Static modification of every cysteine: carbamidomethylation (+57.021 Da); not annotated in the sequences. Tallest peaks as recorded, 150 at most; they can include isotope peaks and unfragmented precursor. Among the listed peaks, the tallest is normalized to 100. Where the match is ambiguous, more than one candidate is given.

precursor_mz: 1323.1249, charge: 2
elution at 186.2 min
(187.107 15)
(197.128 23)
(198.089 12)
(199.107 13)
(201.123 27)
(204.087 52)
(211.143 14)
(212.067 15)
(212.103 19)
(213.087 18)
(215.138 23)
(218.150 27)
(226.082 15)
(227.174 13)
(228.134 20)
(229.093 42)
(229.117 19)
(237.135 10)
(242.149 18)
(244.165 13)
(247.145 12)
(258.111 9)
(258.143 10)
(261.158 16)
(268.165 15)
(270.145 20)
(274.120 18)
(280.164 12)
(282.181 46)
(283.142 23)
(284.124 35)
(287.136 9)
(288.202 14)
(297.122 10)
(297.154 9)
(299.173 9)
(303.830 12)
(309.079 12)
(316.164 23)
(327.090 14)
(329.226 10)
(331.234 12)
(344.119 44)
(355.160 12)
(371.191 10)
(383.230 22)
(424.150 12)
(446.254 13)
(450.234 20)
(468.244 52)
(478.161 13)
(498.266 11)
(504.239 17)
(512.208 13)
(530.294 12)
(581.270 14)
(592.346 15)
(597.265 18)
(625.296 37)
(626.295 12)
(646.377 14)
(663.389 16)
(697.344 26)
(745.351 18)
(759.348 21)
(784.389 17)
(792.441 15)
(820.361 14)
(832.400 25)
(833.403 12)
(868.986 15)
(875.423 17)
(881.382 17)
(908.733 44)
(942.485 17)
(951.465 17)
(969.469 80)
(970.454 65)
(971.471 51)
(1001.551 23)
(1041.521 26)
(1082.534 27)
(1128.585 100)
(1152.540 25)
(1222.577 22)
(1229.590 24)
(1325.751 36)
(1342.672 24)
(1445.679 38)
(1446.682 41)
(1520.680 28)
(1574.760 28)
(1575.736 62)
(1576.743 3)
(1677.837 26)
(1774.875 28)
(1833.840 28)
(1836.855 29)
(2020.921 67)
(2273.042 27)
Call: NNDPALADFIESEFLHEQEDAIK 98%
Molecular formula: C116H173N29O42
Mass error: +2.3 ppm
Peaks accounted for: 212.067 b(2)-NH3, 229.093 b(2), 282.181 internal PAL, 284.124 internal DPA, 327.090 b(3)-NH3, 331.234 y(3), 344.119 b(3), 371.191 internal ALAD, 424.150 b(4)-NH3, 446.254 y(4), 468.244 internal PALAD, 512.208 b(5), 625.296 b(6), 626.295 b(6) 13C, 832.400 y(7), 833.403 y(7) 13C, 951.465 y(8)-H2O, 969.469 y(8), 1082.534 y(9), 1229.590 y(10), 1445.679 y(12), 1446.682 y(12) 13C, 1574.760 y(13), 2020.921 y(17)

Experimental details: The sample derives from Schistosoma mansoni. Sample conditions: material: male head; time: adult, 45 days after mouse infection; sex: male. Peptides were generated by digestion with trypsin.